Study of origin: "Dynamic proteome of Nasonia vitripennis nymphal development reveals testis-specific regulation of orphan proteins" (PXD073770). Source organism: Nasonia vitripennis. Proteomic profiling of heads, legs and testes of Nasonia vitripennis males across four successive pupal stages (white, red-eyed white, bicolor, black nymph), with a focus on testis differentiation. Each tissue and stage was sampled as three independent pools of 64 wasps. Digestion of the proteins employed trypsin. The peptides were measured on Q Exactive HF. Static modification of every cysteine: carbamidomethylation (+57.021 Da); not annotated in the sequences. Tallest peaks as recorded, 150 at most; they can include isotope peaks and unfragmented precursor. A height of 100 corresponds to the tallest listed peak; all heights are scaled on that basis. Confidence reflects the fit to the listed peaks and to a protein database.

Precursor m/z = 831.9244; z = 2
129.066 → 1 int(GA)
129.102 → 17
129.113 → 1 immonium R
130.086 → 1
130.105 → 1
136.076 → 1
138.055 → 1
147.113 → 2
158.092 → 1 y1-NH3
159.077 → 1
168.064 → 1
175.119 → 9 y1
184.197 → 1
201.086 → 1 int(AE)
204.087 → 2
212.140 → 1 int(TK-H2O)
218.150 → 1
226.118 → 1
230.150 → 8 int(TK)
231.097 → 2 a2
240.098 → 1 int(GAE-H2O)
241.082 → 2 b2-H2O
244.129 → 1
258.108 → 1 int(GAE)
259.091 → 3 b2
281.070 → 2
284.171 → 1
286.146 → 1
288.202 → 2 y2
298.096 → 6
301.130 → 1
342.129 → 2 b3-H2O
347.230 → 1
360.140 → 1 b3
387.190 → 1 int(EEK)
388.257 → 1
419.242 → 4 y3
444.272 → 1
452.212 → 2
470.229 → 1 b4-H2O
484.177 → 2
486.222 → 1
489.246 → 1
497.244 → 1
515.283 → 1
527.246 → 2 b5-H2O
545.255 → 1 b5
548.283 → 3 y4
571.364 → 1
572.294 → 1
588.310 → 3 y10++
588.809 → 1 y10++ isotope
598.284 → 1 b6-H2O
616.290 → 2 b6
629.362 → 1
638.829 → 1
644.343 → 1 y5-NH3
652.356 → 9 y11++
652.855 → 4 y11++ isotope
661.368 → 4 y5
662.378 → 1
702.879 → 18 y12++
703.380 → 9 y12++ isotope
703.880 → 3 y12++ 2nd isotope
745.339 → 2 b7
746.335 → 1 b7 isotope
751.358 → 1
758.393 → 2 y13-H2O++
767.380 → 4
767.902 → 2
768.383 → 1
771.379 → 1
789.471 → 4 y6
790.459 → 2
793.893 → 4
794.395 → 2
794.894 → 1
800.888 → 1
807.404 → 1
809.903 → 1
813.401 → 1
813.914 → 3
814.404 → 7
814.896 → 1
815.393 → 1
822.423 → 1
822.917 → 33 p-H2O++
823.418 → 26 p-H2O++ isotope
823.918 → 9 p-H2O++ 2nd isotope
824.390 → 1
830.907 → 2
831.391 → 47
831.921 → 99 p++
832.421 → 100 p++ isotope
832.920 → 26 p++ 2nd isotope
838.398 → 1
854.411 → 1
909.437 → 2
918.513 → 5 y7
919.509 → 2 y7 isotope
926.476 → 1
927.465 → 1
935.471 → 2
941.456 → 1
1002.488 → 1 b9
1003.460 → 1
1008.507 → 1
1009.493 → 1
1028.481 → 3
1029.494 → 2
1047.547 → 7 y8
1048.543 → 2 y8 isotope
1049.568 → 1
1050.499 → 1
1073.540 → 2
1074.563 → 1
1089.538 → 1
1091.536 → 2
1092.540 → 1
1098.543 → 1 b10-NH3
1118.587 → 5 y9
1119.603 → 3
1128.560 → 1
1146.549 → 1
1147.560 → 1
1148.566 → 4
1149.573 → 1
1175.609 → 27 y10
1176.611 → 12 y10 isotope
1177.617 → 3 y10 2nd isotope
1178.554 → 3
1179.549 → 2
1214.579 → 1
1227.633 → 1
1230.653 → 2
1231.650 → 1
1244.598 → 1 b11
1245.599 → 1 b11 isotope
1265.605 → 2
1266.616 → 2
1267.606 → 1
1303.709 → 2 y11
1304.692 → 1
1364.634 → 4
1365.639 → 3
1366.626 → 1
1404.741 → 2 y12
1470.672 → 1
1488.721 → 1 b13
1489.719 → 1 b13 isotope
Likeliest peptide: EETKGAEEKLEMIR
Confidence: firm
Other possibilities: nothing close
Modified residues: none
Chemical formula: C69H119N19O26S
Mass error: +2.9 ppm
Bonds covered: 12 of 13
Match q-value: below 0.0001
Source protein: 14-3-3 protein epsilon (100114066, A0A7M7H8P9)
Residues: 70-83
Species: Nasonia vitripennis
Neutral mass: 1661.834 Da